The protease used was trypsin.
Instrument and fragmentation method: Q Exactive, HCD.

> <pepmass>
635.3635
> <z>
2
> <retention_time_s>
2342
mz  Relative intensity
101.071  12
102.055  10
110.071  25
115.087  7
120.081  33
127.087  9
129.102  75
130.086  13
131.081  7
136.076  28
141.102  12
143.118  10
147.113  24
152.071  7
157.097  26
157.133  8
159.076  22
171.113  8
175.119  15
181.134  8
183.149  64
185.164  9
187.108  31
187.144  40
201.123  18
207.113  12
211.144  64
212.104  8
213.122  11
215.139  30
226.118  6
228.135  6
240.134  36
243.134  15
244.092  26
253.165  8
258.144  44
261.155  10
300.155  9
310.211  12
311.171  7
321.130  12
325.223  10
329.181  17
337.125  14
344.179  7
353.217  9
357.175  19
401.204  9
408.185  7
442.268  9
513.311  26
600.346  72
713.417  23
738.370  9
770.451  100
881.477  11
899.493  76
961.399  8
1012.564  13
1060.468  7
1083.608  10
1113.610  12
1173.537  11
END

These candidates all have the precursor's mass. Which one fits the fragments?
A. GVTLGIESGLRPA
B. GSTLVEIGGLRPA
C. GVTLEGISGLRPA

GVTLEGISGLRPA, labeled C.

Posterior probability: 99%
Marked peaks: 102.055 imm E, 129.102 a2, 143.118 int GI-CO, 157.097 b2, 171.113 int GI, 187.108 y2, 187.144 int TL-CO, 201.123 int VT, 215.139 int TL, 240.134 b3-H2O, 243.134 int LE, 258.144 b3, 300.155 int LEG, 344.179 int TLE, 353.217 b4-H2O, 401.204 int TLEG, 513.311 y5, 600.346 y6, 713.417 y7, 770.451 y8, 881.477 y9-H2O, 899.493 y9, 1012.564 y10, 1083.608 b11, 1113.610 y11